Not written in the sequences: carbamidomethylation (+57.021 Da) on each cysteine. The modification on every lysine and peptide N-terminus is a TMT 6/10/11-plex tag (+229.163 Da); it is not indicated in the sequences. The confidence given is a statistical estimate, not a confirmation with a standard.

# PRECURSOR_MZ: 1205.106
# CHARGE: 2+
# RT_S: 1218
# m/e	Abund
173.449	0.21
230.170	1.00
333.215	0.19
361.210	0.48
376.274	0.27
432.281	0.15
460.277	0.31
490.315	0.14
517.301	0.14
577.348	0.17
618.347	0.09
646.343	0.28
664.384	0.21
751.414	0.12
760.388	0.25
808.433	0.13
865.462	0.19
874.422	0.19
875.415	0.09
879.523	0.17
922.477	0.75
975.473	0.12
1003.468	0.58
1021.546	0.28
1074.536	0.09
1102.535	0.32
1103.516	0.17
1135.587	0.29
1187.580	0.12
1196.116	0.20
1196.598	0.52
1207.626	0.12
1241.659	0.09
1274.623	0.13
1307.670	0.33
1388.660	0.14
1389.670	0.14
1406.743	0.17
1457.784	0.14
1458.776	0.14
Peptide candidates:
- MVGENNEVTANVGGGSSSNK 99%
Calculated monoisotopic mass: 2408.2007 Da
Share of listed intensity explained: 85%
Bond coverage: 18 of 19
Order not shown by the fragments: T9-A10
Peak identities: whole tag = 230.170, y8 = 922.477, b7 = 1003.468, parent-NH3 2+ = 1196.598, b1 = 361.210, y12 = 1307.670, b8 = 1102.535, b2 = 460.277, y10 = 1135.587, b4 = 646.343, y9 = 1021.546, y1 = 376.274, b5 = 760.388, y4 = 664.384, a1 = 333.215, y7 = 865.462, b6 = 874.422, y3 = 577.348, y13 = 1406.743, a2 = 432.281, b11 M+1 = 1389.670, y2 = 490.315, b3 = 517.301, b11 = 1388.660, y6 = 808.433, b10 = 1274.623, y5 = 751.414, y18 2+ = 975.473, a4 = 618.347, a8 = 1074.536

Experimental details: The sample was taken from Arabidopsis thaliana. Conditions of this sample: material: seedling. enzyme=trypsin. Spectra were recorded on Q Exactive using HCD fragmentation.